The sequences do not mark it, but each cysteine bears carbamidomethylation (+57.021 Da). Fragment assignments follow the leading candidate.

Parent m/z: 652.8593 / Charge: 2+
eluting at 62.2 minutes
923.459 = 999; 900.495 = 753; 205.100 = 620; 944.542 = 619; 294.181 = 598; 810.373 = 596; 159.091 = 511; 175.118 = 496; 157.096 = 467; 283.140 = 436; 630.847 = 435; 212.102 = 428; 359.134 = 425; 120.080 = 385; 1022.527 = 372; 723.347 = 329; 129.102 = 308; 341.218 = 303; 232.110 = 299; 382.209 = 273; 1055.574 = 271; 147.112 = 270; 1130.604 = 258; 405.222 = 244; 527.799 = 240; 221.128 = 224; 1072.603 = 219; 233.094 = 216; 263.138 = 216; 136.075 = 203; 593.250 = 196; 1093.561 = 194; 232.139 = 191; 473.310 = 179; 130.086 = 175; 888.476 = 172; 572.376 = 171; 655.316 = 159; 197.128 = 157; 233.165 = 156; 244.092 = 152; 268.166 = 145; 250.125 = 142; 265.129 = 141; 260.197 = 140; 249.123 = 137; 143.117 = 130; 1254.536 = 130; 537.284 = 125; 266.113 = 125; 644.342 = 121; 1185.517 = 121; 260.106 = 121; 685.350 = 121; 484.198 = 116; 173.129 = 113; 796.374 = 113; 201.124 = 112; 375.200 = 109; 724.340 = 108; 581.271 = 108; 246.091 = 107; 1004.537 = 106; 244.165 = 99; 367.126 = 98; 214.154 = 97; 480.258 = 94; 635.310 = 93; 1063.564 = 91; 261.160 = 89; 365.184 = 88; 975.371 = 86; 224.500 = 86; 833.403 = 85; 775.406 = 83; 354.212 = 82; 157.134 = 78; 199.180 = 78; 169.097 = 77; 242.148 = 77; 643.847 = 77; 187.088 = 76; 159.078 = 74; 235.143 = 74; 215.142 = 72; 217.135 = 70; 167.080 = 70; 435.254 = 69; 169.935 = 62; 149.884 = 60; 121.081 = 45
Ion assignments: 175.118 [y_1 +R], 900.495 [y_8], 249.123 [b_2 +TF], 405.222 [b_3 +R], 644.342 [b_6 +PAA], 888.476 [b_8 +ML], 1130.604 [b_10 +IE], 221.128 [a_2], 643.847 [p-H2O(2+)], 120.080 [imm. F]
Peptide: TFRPAAMLIER
Certainty: 99%
Other candidates: none in contention
Mods: none | Elemental formula: C58H97N17O15S | Mass error: -2.3 ppm | Explained intensity: 15% | Backbone bonds with an ion: 5 of 10 | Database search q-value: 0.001 | Organism: Homo sapiens | Precursor neutral mass: 1303.704 Da | Order not shown by the fragments: T1-F2, P4-A6, M7-L8, I9-E10
Likely interfering peptide: NPAVLSAASFDGR, 2+, precursor 652.83. Ions: 212.102 [b_2], 232.139 [y_2], 283.140 [b_3], 382.209 [b_4], 810.373 [y_8], 923.459 [y_9], 1022.527 [y_10], 1093.561 [y_11]

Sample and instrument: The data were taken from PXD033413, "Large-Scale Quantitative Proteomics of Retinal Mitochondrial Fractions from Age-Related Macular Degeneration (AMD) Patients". Material from Homo sapiens was analysed. Sample details: material: retinal pigment epithelium, organelle-enriched fraction; clinical group: no AMD (Minnesota Grading System stage 1). The enzyme used for digestion was trypsin. Acquisition instrument: Orbitrap Fusion Lumos.